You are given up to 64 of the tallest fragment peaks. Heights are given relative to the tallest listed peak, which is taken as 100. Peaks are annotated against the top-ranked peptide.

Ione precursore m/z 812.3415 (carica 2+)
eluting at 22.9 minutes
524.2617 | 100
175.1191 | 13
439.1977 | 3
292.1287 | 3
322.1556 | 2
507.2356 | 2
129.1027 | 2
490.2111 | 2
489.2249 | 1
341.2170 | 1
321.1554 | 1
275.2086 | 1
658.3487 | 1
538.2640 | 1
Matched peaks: {"b6": 658.3487}
Possible peptides:
* TRLASESANDDNEDS	toss-up
Neutral mass: 1622.668 Da

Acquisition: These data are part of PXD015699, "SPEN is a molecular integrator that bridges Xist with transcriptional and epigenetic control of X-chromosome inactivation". Taxonomy: Mus musculus. Sample conditions: material: nuclear extract; extract: GFP-trap immunoprecipitate. Cleavage enzyme: trypsin. Fragment spectra were generated by HCD and measured on Q Exactive HF-X.